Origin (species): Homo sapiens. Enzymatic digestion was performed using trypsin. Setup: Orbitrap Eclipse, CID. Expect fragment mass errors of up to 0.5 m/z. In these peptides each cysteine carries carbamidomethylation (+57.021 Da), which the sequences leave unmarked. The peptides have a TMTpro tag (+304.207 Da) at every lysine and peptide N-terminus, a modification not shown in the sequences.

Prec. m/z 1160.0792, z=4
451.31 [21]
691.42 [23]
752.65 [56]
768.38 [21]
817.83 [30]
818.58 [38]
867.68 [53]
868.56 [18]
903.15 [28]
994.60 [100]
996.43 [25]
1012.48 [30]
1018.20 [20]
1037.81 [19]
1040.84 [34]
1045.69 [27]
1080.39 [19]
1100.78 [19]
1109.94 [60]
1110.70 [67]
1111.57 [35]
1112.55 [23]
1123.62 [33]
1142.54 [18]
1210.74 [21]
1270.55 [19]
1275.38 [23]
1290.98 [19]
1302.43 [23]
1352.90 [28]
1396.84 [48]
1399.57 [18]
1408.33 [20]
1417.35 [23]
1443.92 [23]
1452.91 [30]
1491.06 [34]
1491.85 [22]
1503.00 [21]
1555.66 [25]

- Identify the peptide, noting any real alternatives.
  1. TDVATGFDPLSLLVAETEQQQKEEEEEDEDDSK (99%)

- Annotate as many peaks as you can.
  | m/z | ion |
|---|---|
| 451.31 | y1 |
| 768.38 | y4 |
| 1012.48 | y6 |
| 1270.55 | y8 |
| 1399.57 | y9 |
| 1045.69 | y12++ |
| 1109.94 | y13++ |
| 1302.43 | y16++ |
| 1352.90 | y17++ |
| 1417.35 | y18++ |
| 1452.91 | y19++ |
| 691.42 | b4 |
| 996.43 | b7 |
| 867.68 | b14++ |
| 903.15 | b15++ |
| 1018.20 | b17++ |
| 1210.74 | b20++ |
| 1491.06 | b22++ |
| 1555.66 | b23++ |
| 1408.33 | y18-H2O++ |
| 1443.92 | y19-H2O++ |